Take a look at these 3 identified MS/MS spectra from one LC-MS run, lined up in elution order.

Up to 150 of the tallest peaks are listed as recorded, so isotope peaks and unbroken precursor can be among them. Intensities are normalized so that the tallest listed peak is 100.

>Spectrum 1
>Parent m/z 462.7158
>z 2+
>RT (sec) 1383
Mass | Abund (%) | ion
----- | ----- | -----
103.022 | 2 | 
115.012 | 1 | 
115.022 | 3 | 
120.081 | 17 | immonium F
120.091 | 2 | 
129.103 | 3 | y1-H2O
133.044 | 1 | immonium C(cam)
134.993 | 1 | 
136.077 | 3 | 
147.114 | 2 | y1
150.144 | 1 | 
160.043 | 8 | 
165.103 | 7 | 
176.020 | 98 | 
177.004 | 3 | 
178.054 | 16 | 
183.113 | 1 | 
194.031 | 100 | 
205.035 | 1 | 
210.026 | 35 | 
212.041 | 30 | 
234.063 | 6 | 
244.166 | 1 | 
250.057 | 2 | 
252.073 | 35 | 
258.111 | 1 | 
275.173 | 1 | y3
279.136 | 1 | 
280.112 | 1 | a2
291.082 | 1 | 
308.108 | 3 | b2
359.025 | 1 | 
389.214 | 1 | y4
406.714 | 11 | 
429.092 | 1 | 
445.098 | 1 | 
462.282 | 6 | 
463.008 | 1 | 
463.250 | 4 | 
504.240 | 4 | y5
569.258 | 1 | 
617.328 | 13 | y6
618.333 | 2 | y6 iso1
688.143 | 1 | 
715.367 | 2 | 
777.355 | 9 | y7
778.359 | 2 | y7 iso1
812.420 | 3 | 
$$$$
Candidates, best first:
  FC[+57.0215]LDNGAK	90%
Modifications: carbamidomethylation on C2; Chemical formula: C39H61N11O13S; Theoretical neutral mass: 923.4171 Da; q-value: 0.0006

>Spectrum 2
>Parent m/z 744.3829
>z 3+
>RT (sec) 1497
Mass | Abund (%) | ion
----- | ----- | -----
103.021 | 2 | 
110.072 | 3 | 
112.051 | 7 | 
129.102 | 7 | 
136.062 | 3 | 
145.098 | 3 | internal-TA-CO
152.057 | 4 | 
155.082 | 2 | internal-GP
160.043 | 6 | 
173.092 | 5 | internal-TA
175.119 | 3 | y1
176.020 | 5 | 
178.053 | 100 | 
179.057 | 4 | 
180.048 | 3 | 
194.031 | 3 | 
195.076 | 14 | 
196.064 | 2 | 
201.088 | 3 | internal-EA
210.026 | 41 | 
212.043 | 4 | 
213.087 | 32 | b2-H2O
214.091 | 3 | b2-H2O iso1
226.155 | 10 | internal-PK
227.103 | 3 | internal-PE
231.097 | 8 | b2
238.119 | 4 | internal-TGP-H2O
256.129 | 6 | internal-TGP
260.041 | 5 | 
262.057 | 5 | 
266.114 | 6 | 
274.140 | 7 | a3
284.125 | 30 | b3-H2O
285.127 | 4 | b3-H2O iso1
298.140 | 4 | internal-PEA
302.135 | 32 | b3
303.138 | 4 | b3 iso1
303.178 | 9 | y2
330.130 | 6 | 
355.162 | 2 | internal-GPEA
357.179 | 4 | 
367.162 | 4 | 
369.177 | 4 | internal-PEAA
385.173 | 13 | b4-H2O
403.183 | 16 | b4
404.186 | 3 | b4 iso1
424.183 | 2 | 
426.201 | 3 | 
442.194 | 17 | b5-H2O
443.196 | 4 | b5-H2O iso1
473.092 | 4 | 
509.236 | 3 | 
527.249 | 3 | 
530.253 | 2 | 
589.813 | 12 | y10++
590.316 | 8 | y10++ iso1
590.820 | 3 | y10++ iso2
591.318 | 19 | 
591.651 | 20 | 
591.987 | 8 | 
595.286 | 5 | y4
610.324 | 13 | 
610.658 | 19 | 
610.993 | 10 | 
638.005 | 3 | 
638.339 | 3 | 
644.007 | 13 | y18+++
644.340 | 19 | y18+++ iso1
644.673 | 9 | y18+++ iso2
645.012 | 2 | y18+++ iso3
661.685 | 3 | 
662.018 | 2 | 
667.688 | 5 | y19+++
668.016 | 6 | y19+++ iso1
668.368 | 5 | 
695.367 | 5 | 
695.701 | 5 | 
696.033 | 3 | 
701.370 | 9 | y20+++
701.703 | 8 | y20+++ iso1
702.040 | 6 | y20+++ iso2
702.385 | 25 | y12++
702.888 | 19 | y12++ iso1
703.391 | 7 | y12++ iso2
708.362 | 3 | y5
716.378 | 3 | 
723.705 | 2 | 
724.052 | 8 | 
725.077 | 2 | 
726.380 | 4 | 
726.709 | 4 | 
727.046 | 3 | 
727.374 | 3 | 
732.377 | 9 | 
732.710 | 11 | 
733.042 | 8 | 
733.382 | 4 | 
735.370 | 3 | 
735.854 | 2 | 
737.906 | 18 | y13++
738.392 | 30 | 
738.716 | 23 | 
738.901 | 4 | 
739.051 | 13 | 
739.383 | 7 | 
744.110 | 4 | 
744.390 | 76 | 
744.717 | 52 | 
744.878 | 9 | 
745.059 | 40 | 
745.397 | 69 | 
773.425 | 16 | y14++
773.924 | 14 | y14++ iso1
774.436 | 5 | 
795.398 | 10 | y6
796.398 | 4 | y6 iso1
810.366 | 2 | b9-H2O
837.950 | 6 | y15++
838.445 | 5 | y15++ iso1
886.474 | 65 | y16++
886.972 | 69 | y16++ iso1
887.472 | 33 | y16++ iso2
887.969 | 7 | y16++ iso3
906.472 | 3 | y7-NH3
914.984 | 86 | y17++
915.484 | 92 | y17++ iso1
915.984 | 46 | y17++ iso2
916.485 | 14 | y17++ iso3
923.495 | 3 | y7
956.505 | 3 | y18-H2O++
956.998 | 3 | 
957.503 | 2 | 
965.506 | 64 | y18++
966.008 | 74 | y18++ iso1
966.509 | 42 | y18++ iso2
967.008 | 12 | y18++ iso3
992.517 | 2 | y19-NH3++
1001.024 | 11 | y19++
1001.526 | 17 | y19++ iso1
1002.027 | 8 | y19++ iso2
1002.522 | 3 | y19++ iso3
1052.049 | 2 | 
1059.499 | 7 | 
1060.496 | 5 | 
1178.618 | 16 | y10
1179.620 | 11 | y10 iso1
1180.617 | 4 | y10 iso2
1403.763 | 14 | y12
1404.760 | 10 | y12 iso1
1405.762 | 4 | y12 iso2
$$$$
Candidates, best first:
  [+42.0106]-STATGPEAAPKPSAKSIYEQR	99%
Modifications: acetylation on the N-terminus; Chemical formula: C96H155N27O34; Theoretical neutral mass: 2230.1230 Da; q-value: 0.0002

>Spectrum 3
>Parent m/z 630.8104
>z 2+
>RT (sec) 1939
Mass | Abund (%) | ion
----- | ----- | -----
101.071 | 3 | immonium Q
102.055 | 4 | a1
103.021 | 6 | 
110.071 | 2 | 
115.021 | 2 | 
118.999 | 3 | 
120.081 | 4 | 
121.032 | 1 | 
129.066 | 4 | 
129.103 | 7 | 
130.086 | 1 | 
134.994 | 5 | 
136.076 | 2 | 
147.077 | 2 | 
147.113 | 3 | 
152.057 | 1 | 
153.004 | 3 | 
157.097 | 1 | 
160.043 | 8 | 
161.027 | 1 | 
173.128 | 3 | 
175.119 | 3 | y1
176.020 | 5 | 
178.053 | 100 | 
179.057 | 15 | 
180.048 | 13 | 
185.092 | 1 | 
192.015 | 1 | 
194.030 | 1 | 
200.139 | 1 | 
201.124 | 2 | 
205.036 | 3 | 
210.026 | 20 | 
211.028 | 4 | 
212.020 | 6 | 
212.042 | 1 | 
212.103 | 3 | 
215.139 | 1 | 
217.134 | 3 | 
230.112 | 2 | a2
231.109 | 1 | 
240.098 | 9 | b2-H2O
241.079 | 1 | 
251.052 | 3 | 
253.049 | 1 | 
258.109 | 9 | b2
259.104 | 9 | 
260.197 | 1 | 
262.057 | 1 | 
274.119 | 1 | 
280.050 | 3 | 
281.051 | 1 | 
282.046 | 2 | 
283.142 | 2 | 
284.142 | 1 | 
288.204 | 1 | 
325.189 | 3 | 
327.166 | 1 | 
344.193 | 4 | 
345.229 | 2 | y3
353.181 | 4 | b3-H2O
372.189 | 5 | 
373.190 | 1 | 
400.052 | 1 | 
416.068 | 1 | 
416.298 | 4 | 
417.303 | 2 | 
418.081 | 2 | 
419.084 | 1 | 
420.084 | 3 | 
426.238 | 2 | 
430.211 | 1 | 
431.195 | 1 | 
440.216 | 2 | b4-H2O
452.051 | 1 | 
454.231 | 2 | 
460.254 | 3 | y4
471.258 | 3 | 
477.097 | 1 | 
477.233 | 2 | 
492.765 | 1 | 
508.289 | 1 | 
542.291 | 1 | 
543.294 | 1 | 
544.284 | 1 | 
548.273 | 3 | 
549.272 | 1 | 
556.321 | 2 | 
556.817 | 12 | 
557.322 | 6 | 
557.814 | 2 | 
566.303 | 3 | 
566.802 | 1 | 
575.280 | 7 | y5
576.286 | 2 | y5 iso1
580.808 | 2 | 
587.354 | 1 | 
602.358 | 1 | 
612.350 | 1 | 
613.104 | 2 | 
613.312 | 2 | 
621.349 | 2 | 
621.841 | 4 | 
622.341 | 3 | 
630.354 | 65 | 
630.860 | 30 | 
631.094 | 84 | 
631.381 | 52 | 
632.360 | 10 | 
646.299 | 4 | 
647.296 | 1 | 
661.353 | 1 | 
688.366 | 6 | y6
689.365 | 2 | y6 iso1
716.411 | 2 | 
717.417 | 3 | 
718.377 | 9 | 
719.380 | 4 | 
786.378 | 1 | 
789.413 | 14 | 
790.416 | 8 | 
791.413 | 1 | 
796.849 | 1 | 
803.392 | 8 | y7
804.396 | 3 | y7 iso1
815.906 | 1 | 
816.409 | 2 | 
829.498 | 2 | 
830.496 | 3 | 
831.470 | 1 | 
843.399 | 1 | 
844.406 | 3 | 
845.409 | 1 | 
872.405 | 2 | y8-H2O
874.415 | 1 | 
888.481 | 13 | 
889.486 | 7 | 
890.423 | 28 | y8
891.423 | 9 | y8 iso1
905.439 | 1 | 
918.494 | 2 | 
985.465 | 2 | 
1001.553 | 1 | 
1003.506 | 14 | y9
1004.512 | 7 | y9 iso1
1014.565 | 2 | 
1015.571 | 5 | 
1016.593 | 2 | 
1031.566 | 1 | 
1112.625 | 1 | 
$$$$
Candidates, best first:
  EQISDIDDAVR	99%
Modifications: none; Chemical formula: C51H85N15O22; Theoretical neutral mass: 1259.5994 Da; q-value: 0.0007

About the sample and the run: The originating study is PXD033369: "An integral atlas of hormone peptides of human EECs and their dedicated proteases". The sample was obtained from Homo sapiens. Human ileum-derived organoids with doxycycline-inducible NEUROG3 were differentiated into enteroendocrine cells to study prohormone processing. CRISPR-Cas9 knockouts of hormone-processing proteases (PCSK1, PCSK2, PCSK1/PCSK2, CPE, CPB1 and others) were compared with parental and wild-type sibling clones by peptidomics of intracellular lysates and stimulated secretomes, in technical triplicates. Sample details: genotype: wild type. For digestion, trypsin was used. The measurements were made on Orbitrap Exploris 480.